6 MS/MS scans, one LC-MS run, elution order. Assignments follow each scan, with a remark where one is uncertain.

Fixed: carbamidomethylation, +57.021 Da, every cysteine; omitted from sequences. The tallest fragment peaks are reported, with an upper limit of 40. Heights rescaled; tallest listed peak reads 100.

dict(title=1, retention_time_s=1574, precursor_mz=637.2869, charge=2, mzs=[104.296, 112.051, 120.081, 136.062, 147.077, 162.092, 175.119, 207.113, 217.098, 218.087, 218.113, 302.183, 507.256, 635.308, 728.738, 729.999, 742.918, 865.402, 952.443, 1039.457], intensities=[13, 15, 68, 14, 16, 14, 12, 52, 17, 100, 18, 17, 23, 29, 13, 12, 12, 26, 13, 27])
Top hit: FSSSTEQSSASR
Confidence in the match: fairly high
Molecular formula: C50H80N16O23; Calculated mass: 1272.5582 Da; Share of listed intensity explained: 52%
Fragment ions: 120.081 is imm F | 175.119 is y1 | 207.113 is a2 | 217.098 is b2-18 | 507.256 is y5 | 635.308 is y6 | 865.402 is y8 | 952.443 is y9 | 1039.457 is y10

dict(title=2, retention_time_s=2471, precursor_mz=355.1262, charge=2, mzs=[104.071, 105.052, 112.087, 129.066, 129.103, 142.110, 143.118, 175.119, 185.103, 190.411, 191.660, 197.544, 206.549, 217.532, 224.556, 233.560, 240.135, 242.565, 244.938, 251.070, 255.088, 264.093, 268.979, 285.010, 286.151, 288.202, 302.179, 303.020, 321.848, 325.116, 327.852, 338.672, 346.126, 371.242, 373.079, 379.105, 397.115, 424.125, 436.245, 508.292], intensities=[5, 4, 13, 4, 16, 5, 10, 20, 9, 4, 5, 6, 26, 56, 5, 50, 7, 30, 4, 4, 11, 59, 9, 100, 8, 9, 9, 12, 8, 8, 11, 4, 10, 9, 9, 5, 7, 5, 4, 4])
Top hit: unknown

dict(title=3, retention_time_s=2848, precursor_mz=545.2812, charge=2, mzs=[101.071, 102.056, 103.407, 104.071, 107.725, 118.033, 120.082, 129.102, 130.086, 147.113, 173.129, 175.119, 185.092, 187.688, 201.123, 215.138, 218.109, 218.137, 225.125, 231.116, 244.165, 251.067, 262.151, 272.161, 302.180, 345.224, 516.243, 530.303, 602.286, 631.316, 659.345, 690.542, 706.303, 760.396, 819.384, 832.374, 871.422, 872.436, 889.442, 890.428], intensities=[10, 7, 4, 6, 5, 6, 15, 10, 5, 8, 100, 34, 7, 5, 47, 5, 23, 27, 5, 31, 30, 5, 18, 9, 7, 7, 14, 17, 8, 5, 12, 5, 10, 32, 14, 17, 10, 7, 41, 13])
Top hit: SLETENAGLR
Confidence in the match: fairly high
Molecular formula: C44H76N14O18; Calculated mass: 1088.5462 Da; Share of listed intensity explained: 48%; Protein: Prelamin-A/C (LMNA, P02545); Location: 51-60
Fragment ions: 102.056 is imm E | 173.129 is a2 | 175.119 is y1 | 201.123 is b2 | 345.224 is y3 | 530.303 is y5 | 659.345 is y6 | 760.396 is y7 | 871.422 is y8-18 | 889.442 is y8

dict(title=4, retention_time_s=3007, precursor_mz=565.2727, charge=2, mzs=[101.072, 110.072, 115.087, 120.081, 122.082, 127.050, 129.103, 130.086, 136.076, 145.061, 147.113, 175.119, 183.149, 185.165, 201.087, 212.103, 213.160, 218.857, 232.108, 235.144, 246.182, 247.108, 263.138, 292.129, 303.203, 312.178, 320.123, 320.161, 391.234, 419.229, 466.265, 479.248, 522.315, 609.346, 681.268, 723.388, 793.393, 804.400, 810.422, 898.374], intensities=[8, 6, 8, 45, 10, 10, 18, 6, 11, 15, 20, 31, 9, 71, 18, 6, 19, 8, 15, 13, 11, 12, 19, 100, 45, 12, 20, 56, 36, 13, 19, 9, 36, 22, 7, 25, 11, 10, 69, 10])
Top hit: no confident match

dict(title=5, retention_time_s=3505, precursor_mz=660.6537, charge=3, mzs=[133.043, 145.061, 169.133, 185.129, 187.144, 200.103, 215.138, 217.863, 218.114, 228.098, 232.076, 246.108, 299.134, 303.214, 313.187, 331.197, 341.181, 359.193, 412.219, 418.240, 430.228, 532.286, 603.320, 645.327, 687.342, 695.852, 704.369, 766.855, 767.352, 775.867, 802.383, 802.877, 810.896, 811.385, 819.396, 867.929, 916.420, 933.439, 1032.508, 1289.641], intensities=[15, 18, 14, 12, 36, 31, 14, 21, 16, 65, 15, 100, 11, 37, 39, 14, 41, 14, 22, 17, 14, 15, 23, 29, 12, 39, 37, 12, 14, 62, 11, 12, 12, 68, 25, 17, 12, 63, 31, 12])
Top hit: unidentified

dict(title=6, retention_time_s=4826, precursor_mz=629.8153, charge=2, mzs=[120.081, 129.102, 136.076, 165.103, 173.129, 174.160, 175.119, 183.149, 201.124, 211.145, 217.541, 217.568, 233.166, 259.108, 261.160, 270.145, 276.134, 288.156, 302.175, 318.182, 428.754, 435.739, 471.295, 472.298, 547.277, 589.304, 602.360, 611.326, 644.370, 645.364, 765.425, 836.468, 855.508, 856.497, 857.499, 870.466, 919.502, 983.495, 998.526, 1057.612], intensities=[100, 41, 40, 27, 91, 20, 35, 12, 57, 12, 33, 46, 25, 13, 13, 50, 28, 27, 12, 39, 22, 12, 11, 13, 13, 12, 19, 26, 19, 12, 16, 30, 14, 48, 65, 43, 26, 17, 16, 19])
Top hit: FQM[Oxidation]AYSNLLR
Confidence in the match: fairly high
Molecular formula: C56H87N15O16S; Calculated mass: 1257.6176 Da; Share of listed intensity explained: 29%; Protein: Signal recognition particle 14 kDa protein (SRP14, P37108); Location: 79-88
Fragment ions: 120.081 is imm F | 136.076 is imm Y | 175.119 is y1 | 259.108 is b2-17 | 276.134 is b2 | 547.277 is y9-18^2 | 602.360 is y5 | 765.425 is y6 | 836.468 is y7 | 919.502 is y8-64 | 983.495 is y8

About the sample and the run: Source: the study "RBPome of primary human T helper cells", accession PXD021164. organism=Homo sapiens. Sample details: material: induced regulatory CD4+ T cells; treatment: UV crosslinking; extract: oligo-dT RNA interactome capture eluate, RNase treated. Protein cleavage by trypsin. The instrument was Q Exactive HF, and the fragmentation method was HCD.